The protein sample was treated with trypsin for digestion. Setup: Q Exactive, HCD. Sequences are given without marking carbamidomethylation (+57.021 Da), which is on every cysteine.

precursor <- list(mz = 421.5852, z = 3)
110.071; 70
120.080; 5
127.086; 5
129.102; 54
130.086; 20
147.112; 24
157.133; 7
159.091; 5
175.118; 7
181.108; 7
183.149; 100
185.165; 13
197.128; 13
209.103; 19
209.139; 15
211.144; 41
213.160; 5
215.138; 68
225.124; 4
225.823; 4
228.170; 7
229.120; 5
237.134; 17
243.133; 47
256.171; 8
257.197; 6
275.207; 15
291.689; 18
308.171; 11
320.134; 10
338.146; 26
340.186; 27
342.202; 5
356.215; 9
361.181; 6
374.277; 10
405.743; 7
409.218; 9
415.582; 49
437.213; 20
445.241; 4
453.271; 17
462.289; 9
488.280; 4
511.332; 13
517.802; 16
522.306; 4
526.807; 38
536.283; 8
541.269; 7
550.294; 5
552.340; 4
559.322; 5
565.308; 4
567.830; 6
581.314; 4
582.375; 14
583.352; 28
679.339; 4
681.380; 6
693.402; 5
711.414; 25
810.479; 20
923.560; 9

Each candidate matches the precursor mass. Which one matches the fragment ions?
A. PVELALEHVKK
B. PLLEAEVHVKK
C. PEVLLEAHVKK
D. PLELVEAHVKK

Final answer: D, PLELVEAHVKK. For the b and y ions, the match counts are 8 for A, 12 for B, 13 for C and 21 for D.

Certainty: very strong, 99%
Peak identities:
y1 147.112
y2 275.207
y3 374.277
y4 511.332
y4++ 256.171
y5 582.375
y5++ 291.689
y6 711.414
y6++ 356.215
y7 810.479
y7++ 405.743
y8 923.560
y8++ 462.289
y9++ 526.807
y10++ 583.352
b2 211.144
b3 340.186
b4 453.271
b5 552.340
b6 681.380
b8++ 445.241
y1-H2O 129.102
y1-NH3 130.086
y2-H2O 257.197
y6-H2O 693.402
y9-H2O++ 517.802
a2 183.149
p-H2O+++ 415.582
AH-CO internal 181.108
LV-CO internal 185.165
AH internal 209.103
HV-CO internal 209.139
LV internal 213.160
LE-CO internal 215.138
LE-H2O internal 225.124
VK internal 228.170
VE internal 229.120
HV internal 237.134
LE internal 243.133
AHV internal 308.171
EAH-H2O internal 320.134
EAH internal 338.146
ELV internal 342.202
VEAH internal 437.213
imm(H) 110.071